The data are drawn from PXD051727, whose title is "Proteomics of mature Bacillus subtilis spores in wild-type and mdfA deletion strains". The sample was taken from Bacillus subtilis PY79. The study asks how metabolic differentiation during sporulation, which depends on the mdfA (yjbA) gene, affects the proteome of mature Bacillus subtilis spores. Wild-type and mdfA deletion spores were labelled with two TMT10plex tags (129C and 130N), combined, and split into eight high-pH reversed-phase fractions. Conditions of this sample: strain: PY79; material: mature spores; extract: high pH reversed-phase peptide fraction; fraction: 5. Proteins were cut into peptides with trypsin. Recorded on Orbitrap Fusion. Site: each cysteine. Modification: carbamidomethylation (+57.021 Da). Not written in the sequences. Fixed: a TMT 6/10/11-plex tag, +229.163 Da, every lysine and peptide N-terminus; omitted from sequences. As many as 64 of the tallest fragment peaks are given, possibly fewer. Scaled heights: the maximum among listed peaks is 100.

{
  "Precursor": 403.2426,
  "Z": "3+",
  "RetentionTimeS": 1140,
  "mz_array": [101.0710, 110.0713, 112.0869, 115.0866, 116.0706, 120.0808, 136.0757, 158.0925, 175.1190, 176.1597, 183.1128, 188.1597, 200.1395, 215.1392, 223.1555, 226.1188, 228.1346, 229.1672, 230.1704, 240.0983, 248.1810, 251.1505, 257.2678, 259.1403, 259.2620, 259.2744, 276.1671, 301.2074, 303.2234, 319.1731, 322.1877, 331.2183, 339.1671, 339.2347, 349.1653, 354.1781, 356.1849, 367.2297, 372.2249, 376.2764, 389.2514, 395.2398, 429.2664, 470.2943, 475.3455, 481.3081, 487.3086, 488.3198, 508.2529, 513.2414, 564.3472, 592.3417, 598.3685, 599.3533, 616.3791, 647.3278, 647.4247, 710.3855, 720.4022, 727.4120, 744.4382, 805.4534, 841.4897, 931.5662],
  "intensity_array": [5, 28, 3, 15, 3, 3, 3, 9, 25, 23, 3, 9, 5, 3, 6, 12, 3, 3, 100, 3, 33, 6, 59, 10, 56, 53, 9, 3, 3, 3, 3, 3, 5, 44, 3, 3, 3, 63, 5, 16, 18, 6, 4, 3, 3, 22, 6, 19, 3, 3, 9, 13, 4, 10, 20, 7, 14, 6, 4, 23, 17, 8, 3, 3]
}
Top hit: HPQQVLTR
Est. probability: 99%
Close rivals: none
Intensity explained: 51% | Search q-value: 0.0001
Peak identities: imm. Q = 101.07 | imm. H = 110.07 | imm. R-NH3 = 112.09 | y1-NH3 = 158.09 | y1 = 175.12 | tag ion = 230.17 | y2-NH3 = 259.14 | y2 = 276.17 | a1 = 339.23 | int(PQQ) = 354.18 | b1 = 367.23 | y3-NH3 = 372.22 | y3 = 389.25 | y4 = 488.32 | a3 = 564.35 | b3 = 592.34 | y5-H2O = 598.37 | y5-NH3 = 599.35 | y5 = 616.38 | b4 = 720.40 | y6-NH3 = 727.41 | y6 = 744.44 | y7 = 841.49